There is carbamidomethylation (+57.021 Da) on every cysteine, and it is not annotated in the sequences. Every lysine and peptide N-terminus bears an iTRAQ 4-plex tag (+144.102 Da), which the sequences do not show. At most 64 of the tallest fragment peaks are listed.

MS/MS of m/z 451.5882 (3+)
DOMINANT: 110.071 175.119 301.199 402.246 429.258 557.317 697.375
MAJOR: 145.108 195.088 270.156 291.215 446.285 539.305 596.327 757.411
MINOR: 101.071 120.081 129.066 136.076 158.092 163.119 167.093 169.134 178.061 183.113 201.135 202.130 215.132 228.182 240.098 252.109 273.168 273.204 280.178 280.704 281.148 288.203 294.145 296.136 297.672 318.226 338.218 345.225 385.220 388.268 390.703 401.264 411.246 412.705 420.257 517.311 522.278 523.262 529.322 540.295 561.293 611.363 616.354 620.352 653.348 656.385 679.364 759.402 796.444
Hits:
#1 GVQQVTGHGGLR	99%
Formula: C54[13C]3H97N20[15N]O17; Monoisotopic mass: 1351.7442 Da; Mass error: -1.1 ppm; Share of listed intensity explained: 70%; Bond coverage: 11 of 11; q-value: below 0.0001; Source protein: NADH dehydrogenase [ubiquinone] 1 alpha subcomplex subunit 12 (Ndufa12, Q7TMF3); Protein's organism: Mus musculus; Residues the ladder does not order: none
What each peak is:
101.071	imm(Q)
110.071	imm(H)
145.108	cleaved tag
158.092	y1-NH3+
167.093	internal GH-CO
175.119	y1+
195.088	internal GH
202.130	b1+
252.109	internal GHG
270.156	y5++
273.204	a2+
288.203	y2+
296.136	internal TGH
301.199	b2+
345.225	y3+
385.220	y4-NH3+
401.264	a3+
402.246	y4+
411.246	b3-H2O+
429.258	b3+
522.278	y5-NH3+
529.322	a4+
539.305	y5+
540.295	b4-NH3+
557.317	b4+
596.327	y6+
656.385	b5+
679.364	y7-H2O+
697.375	y7+
796.444	y8+

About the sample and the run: Species of origin: Mus musculus. For digestion, trypsin was used. Instrument of acquisition: Q Exactive.